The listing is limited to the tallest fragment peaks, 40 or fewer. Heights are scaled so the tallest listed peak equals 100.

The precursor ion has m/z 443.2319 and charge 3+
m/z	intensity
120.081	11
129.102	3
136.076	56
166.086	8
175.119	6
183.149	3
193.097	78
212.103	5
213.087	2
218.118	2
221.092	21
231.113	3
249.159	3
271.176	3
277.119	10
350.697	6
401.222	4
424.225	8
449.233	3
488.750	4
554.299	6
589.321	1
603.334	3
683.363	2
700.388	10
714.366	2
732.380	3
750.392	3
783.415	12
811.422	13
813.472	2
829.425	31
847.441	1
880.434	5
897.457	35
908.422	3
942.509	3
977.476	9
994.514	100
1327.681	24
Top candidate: GYLPNGRFKEF
ID confidence: 0.99
Lower-ranked matches: none
PTMs: none
Molecular formula: C63H90N16O16
Calculated monoisotopic mass: 1326.6721 Da
Precursor error: +1.4 ppm
Share of listed intensity explained: 80%
Neutral mass: 1326.674 Da
Marked peaks: 120.08 (F immonium), 136.08 (Y immonium), 166.09 (y1+), 193.10 (a2+), 212.10 (int PN), 221.09 (b2+), 277.12 (y2-H2O+), 424.23 (y10+++), 449.23 (y7++), 488.75 (y8-H2O++), 554.30 (y9++), 700.39 (int PNGRFK), 783.42 (y6+), 880.43 (y7-NH3+), 897.46 (y7+), 977.48 (y8-NH3+), 994.51 (y8+), 1327.68 (precursor+)

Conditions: The sample derives from Homo sapiens. Sample conditions: extract: MHC class I immunoprecipitated peptides. A protease was not used on the sample before the peptides were measured. Source instrument: orbitrap.